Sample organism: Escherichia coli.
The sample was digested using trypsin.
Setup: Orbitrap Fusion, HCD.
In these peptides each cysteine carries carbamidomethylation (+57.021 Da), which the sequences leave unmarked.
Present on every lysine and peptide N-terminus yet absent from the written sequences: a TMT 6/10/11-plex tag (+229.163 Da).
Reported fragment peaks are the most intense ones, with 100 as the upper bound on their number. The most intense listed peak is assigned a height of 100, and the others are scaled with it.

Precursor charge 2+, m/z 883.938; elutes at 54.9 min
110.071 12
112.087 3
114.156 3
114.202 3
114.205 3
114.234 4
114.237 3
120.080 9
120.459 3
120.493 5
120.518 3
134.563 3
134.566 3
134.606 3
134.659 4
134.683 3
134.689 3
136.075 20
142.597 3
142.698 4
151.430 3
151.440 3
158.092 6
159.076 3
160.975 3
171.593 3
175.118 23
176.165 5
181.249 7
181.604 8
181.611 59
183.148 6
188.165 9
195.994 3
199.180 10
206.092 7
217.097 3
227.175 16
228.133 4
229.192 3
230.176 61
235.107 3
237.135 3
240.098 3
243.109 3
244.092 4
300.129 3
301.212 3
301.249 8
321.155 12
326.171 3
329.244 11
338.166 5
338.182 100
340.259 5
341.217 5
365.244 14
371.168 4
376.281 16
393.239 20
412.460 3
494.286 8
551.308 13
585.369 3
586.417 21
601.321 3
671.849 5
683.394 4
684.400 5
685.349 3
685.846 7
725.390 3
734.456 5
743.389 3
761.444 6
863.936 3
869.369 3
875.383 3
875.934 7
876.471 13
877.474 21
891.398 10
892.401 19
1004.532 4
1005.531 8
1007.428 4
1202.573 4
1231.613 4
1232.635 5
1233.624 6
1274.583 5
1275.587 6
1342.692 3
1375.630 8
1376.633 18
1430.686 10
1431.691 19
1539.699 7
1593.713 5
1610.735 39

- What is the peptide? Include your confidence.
  * YTGPIDQYFDYR: firm, 99%

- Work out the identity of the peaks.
  112.087  R-NH3 immonium
120.080  F immonium
136.075  Y immonium
158.092  y1-NH3
175.118  y1
321.155  y2-NH3
326.171  int(PID)
338.182  y2
365.244  a1
393.239  b1
494.286  b2
551.308  b3
761.444  b5
876.471  b6
891.398  y6
1004.532  b7

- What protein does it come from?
  UDP-galactopyranose mutase (glf, P37747), residues 229 to 240.

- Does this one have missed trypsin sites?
  It has none.